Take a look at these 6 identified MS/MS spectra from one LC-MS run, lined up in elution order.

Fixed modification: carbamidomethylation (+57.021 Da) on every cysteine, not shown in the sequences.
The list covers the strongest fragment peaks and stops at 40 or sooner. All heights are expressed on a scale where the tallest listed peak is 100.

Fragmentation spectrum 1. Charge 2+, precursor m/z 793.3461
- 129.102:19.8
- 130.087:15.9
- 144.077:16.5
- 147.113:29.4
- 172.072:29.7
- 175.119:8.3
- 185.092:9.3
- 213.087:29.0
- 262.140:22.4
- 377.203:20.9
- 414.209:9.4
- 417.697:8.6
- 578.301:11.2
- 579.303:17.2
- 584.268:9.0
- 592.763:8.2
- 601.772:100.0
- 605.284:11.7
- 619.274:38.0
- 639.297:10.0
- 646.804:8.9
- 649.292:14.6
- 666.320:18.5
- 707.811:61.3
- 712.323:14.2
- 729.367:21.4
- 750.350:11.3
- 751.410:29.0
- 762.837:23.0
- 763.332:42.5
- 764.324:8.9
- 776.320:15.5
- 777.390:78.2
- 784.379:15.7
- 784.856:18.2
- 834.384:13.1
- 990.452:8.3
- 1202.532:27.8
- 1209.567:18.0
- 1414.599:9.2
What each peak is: 147.113: y1 +K; 262.140: y2 +D; 619.274: y5 +PME; 990.452: y8 +ENK; 1202.532: y10 +PD; 601.772: y10²⁺; 707.811: y12²⁺ +PD; 172.072: b1 +[+43.0058]-Q; 129.102: y1-H2O; 130.087: y1-NH3; 592.763: y10-H2O²⁺; 144.077: a1; 185.092: internal-PD-CO; 213.087: internal-PD; 584.268: internal-PDENK
Proposed peptide: [+43.0058]-QPDPDENKPMEDK
P(correct): 0.99
Mods: carbamylation on the N-terminus | Monoisotopic mass: 1584.6726 Da | Precursor error: +3.2 ppm | Intensity explained: 48% | Measured neutral mass: 1584.678 Da | Order not fixed by the main ion series: P2-D3, P4-D5, E6-K8, P9-E11

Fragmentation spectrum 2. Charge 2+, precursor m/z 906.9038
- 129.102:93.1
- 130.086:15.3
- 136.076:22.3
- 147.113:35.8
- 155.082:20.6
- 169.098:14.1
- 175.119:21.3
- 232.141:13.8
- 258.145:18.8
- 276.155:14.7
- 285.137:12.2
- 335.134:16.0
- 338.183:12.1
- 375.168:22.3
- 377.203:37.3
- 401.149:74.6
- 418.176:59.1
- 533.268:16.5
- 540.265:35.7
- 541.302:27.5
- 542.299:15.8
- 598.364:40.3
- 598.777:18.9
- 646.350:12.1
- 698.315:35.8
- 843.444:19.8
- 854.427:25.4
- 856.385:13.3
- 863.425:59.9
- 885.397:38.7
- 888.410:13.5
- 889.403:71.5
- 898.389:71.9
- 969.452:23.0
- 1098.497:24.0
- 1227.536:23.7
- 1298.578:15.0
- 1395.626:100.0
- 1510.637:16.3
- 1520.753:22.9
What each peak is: 147.113: y1 +K; 276.155: y2 +E; 377.203: y3 +T; 540.265: y4 +Y; 854.427: y7 +TNV; 969.452: y8 +D; 1098.497: y9 +E; 1227.536: y10 +E; 1298.578: y11 +A; 1395.626: y12 +P; 698.315: y12²⁺; 418.176: b3 +[+43.0058]-KMD; 129.102: y1-H2O; 130.086: y1-NH3; 258.145: y2-H2O; 285.137: b2-H2O; 401.149: b3-NH3; 898.389: parent-NH3²⁺; 169.098: internal-PA; 136.076: imm. Y
Proposed peptide: [+43.0058]-KMDPAEEDTNVYTEK
P(correct): 0.99
Mods: carbamylation on the N-terminus | Monoisotopic mass: 1811.7884 Da | Precursor error: +2.6 ppm | Intensity explained: 60% | Measured neutral mass: 1811.793 Da | Order not fixed by the main ion series: K1-D3, T9-V11

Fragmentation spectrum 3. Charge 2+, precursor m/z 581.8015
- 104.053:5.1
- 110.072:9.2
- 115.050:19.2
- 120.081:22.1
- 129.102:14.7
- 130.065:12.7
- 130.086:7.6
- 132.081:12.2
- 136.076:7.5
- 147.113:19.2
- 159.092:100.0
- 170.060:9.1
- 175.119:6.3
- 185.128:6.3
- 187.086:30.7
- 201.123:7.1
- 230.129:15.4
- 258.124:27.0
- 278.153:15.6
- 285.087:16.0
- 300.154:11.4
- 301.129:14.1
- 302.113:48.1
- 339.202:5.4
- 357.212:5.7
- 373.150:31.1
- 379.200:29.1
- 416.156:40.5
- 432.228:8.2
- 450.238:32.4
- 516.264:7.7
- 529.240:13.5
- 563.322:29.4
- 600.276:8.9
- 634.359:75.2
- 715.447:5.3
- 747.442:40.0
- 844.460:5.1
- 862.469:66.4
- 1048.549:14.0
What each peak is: 147.113: y1 +K; 278.153: y2 +M; 379.200: y3 +T; 450.238: y4 +A; 563.322: y5 +I; 634.359: y6 +A; 747.442: y7 +I; 862.469: y8 +D; 1048.549: y9 +W; 115.050: b1 +[+43.0058]-A; 301.129: b2 +W; 416.156: b3 +D; 529.240: b4 +I; 600.276: b5 +A; 129.102: y1-H2O; 130.086: y1-NH3; 432.228: y4-H2O; 844.460: y8-H2O; 516.264: y9-NH3²⁺; 185.128: internal-IA; 300.154: internal-DIA; 302.113: internal-WD; 357.212: internal-AIAT; 104.053: imm. M; 159.092: imm. W
Proposed peptide: [+43.0058]-AWDIAIATMK
P(correct): 0.99
Mods: carbamylation on the N-terminus | Monoisotopic mass: 1161.5852 Da | Precursor error: +2.8 ppm | Intensity explained: 75% | Measured neutral mass: 1161.588 Da | Order not fixed by the main ion series: none

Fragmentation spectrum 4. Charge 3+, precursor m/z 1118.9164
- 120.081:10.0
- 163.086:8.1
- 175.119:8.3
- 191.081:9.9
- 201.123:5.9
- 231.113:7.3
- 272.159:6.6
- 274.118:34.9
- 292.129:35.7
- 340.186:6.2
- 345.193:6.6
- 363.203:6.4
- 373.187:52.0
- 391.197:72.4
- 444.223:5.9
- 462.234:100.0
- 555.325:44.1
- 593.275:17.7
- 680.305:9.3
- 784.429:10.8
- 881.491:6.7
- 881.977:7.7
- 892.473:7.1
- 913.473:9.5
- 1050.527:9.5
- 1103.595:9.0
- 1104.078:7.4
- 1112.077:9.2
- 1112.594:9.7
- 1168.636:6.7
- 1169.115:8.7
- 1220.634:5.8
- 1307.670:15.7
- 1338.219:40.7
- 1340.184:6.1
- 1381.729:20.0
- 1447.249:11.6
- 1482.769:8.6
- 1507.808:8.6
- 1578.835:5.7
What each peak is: 175.119: y1 +R; 555.325: y5; 784.429: y7 +TQ; 913.473: y8 +E; 1050.527: y9 +H; 1220.634: y11 +GL; 1307.670: y12 +S; 1578.835: y15 +ATV; 1112.077: y20²⁺; 1338.219: y24²⁺; 1381.729: y25²⁺ +S; 1447.249: y26²⁺ +M; 1482.769: y27²⁺ +A; 191.081: b1 +[+43.0058]-F; 292.129: b2 +T; 391.197: b3 +V; 462.234: b4 +A; 593.275: b5 +M; 680.305: b6 +S; 274.118: b2-H2O; 373.187: b3-H2O; 444.223: b4-H2O; 163.086: a1; 363.203: a3; 201.123: internal-TV; 272.159: internal-TVA; 340.186: internal-PEL; 120.081: imm. F
Proposed peptide: [+43.0058]-FTVAMSPELIQQFLQATVSGLHETQPPSVR
P(correct): 0.99
Mods: carbamylation on the N-terminus | Monoisotopic mass: 3353.7078 Da | Precursor error: +5.8 ppm | Intensity explained: 86% | Measured neutral mass: 3353.727 Da | Order not fixed by the main ion series: P7-I10, Q11-Q15, A16-V18, G20-L21, T24-Q25, P26-V29

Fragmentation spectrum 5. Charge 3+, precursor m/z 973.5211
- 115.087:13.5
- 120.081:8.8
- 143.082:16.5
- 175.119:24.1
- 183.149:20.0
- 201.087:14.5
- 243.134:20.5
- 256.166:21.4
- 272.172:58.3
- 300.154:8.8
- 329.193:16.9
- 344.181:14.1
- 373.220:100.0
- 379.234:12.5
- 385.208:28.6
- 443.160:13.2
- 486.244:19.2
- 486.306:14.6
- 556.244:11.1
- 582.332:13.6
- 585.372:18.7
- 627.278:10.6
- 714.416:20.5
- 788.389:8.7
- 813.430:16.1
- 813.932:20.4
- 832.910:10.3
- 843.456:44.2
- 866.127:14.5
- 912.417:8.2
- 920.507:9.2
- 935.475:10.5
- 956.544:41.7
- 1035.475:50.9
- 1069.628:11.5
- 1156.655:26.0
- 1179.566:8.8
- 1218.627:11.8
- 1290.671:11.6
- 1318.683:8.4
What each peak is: 175.119: y1 +R; 272.172: y2 +P; 373.220: y3 +T; 486.306: y4 +I; 585.372: y5 +V; 714.416: y6 +E; 843.456: y7 +E; 956.544: y8 +L; 1069.628: y9 +L; 1156.655: y10 +S; 935.475: b8-NH3; 788.389: b14-NH3²⁺; 201.087: internal-EA; 243.134: internal-LE; 300.154: internal-EAV; 344.181: internal-LET
Proposed peptide: [+42.0106]-VLETPQEIHTVSSEAVSLLEEVITPR
P(correct): 0.90
Mods: acetylation on the N-terminus | Monoisotopic mass: 2917.5284 Da | Precursor error: +4.5 ppm | Intensity explained: 54% | Measured neutral mass: 2917.541 Da | Order not fixed by the main ion series: V1-V16

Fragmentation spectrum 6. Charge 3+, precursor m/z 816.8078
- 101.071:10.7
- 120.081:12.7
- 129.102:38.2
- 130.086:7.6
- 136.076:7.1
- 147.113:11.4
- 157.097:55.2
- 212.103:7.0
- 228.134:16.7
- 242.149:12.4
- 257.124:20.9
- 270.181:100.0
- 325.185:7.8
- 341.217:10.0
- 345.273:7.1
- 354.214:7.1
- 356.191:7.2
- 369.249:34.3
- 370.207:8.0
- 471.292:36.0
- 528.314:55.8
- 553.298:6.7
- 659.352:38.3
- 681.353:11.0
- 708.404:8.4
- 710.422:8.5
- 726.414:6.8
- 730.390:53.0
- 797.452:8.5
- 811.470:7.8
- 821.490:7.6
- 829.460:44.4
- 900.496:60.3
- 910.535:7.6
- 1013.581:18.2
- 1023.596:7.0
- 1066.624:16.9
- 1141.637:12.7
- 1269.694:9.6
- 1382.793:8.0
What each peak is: 147.113: y1 +K; 471.292: y4 +PNI; 528.314: y5 +G; 659.352: y6 +M; 730.390: y7 +A; 829.460: y8 +V; 900.496: y9 +A; 1013.581: y10 +L; 1141.637: y11 +Q; 1269.694: y12 +Q; 1382.793: y13 +L; 157.097: b1 +[+43.0058]-I; 270.181: b2 +L; 369.249: b3 +V; 726.414: b6 +QQT; 1066.624: b9 +LNI; 130.086: y1-NH3; 708.404: b6-H2O; 821.490: b7-H2O; 129.102: a1; 212.103: internal-PN; 228.134: internal-VQ; 242.149: internal-LQ; 257.124: internal-QQ; 325.185: internal-PNI; 341.217: internal-LVQ; 356.191: internal-VQQ; 370.207: internal-LQQ; 101.071: imm. Q
Proposed peptide: [+43.0058]-ILVQQTLNILQQLAVAMGPNIK
P(correct): 0.99
Mods: carbamylation on the N-terminus | Monoisotopic mass: 2447.3934 Da | Precursor error: +3.3 ppm | Intensity explained: 89% | Measured neutral mass: 2447.402 Da | Order not fixed by the main ion series: Q4-T6, L7-I9, P19-I21

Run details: The sample was taken from Homo sapiens. Conditions of this sample: material: cell line; strain: KURAMOCHI. For digestion, trypsin was used. Precursors were fragmented using HCD.